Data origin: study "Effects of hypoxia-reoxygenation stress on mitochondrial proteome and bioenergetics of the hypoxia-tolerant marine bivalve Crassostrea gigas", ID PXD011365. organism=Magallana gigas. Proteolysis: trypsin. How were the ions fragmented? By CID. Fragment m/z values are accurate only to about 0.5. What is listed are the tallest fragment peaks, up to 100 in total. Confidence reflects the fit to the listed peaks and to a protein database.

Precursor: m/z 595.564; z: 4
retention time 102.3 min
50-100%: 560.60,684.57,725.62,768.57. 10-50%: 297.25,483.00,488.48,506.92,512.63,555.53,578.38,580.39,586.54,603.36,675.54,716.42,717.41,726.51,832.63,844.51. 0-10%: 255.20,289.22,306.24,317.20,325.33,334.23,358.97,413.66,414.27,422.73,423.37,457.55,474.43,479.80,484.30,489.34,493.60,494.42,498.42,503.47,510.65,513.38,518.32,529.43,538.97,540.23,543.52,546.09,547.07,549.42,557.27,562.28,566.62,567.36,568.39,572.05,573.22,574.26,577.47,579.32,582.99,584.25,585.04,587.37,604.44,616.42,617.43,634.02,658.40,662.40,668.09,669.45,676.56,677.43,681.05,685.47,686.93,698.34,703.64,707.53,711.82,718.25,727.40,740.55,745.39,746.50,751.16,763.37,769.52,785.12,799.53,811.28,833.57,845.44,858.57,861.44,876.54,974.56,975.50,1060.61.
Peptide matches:
1) AAVIHGSDLRDMTPAQIDEVLK, probability 99%
Modifications: none
Formula: C102H171N29O34S
Bonds covered: 7 of 21
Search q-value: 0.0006
Protein match: Sodium/potassium-transporting ATPase subunit alpha (CGI_10005591, K1R0L4)
Species: Magallana gigas
Neutral mass: 2378.227 Da
Assignments:
488.48,y4
603.36,y5
716.42,y6
844.51,y7
549.42,b6
684.57,b13^2+
768.57,b15^2+
512.63,b15^3+
832.63,b16^2+
555.53,b16^3+
745.39,b21^3+
675.54,b13-18^2+
506.92,y9^2+ or b15-18^3+
489.34,y4 M+1
604.44,y5 M+1
717.41,y6 M+1
845.44,y7 M+1